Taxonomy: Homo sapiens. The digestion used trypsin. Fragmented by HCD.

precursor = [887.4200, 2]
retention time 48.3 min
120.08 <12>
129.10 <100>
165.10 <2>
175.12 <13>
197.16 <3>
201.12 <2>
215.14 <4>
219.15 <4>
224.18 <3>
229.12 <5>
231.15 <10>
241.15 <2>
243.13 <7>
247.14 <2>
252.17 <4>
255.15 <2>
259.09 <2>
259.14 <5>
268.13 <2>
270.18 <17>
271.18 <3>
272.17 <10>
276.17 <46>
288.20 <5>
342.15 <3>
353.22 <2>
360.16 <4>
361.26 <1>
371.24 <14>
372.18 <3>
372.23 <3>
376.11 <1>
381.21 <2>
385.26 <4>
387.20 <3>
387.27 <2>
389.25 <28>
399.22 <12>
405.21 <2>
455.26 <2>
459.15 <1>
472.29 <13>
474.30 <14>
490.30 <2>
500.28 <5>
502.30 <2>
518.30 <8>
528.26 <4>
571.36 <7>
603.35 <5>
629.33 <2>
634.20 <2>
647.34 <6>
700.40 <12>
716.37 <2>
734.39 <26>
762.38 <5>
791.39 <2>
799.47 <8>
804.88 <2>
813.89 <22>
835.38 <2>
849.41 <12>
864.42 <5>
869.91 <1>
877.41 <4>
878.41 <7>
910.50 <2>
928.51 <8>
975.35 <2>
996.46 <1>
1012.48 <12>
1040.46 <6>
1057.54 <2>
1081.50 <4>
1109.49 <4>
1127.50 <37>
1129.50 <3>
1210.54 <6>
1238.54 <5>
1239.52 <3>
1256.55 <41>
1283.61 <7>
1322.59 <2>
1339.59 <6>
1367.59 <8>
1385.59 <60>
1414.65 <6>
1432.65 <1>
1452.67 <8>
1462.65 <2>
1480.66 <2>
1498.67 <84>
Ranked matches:
#1 FKLQ(deam)EDYDMESVLR	0.99
Monoisotopic mass: 1772.8291 Da; Matched intensity: 61%; Precursor neutral mass: 1772.825 Da
Annotated peaks: 120.08 [imm(F)], 175.12 [y1], 215.14 [internal LQ(deam)-CO], 243.13 [internal LQ(deam)], 259.09 [internal Q(deam)E], 259.14 [b2-NH3], 271.18 [y2-NH3], 276.17 [b2], 288.20 [y2], 361.26 [a3], 371.24 [b3-H2O], 372.18 [internal LQ(deam)E], 376.11 [internal DME], 387.27 [y3], 389.25 [b3], 474.30 [y4], 490.30 [a4], 518.30 [b4], 603.35 [y5], 629.33 [b5-H2O], 647.34 [b5], 716.37 [y6-H2O], 734.39 [y6], 804.88 [y13-H2O²⁺], 813.89 [y13²⁺], 849.41 [y7], 878.41 [parent-H2O²⁺], 1012.48 [y8], 1040.46 [b8], 1109.49 [y9-H2O], 1127.50 [y9], 1238.54 [y10-H2O], 1239.52 [y10-NH3], 1256.55 [y10], 1367.59 [y11-H2O], 1385.59 [y11], 1480.66 [y12-H2O], 1498.67 [y12]